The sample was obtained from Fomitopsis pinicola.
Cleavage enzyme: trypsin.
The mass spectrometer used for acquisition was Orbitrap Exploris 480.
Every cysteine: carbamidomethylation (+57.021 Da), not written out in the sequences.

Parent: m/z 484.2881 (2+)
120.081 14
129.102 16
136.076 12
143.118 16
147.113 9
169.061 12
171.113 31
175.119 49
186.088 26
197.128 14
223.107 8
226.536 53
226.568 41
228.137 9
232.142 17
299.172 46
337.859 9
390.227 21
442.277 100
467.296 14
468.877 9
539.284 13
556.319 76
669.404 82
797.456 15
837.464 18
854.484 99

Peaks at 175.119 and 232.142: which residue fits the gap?
Between the peaks lies a gap of 57.023, matching glycine (G), for which the residue mass is 57.021.

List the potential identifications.
IGQLNPLGR
Chance of being right: 0.99

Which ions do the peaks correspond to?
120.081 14 unassigned
129.102 16 unassigned
136.076 12 unassigned
143.118 16 a2
147.113 9 unassigned
169.061 12 unassigned
171.113 31 b2
175.119 49 y1
186.088 26 GQ internal
197.128 14 unassigned
223.107 8 unassigned
226.536 53 unassigned
226.568 41 unassigned
228.137 9 unassigned
232.142 17 y2
299.172 46 b3
337.859 9 unassigned
390.227 21 unassigned
442.277 100 y4
467.296 14 unassigned
468.877 9 unassigned
539.284 13 unassigned
556.319 76 y5
669.404 82 y6
797.456 15 y7
837.464 18 y8-NH3
854.484 99 y8

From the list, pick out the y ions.
y1, y2, y4, y5, y6, y7 and y8.

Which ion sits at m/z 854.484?
That peak, m/z 854.484, is y8: the last 8 residues (GQLNPLGR), charge 1+.

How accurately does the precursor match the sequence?
Since the calculated m/z is 484.2878, the error works out to +0.6 ppm.